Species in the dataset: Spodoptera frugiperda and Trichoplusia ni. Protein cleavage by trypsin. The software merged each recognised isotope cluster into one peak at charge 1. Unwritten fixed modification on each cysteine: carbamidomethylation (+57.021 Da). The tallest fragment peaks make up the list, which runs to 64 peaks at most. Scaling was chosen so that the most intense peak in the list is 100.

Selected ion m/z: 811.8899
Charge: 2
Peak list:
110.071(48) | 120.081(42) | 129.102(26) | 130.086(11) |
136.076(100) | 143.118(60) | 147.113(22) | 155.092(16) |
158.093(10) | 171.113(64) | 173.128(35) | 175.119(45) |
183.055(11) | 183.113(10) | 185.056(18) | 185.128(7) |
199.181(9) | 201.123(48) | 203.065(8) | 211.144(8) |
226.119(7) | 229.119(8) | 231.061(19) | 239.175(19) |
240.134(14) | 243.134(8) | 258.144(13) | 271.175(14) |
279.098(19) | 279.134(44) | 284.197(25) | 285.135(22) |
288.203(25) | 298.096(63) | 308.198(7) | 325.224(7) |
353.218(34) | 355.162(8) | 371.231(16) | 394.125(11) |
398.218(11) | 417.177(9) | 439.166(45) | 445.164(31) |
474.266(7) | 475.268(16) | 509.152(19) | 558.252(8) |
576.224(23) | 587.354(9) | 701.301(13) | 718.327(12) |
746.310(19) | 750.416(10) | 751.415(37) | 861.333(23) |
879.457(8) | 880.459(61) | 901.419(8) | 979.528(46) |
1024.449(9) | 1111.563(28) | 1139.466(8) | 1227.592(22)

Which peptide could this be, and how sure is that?
GLLSLDGMLFHCPY
P(correct): 0.99

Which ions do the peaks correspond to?
136.076,Y immonium
171.113,b(2)
143.118,a(2)
110.071,H immonium
439.166,y(3)
279.134,y(2)
120.081,F immonium
353.218,b(4)-H2O
445.164,internal FHC
284.197,b(3)
576.224,y(4)
371.231,b(4)
398.218,internal LFH
558.252,internal LFHC
1139.466,y(9)

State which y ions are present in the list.
y2, y3, y4 and y9.

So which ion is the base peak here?
The peak at m/z 136.076 belongs to Y immonium, i.e. the immonium ion of tyrosine.

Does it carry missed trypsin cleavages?
It has none.

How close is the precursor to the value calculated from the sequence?
+1.2 ppm, based on a calculated m/z of 811.8889.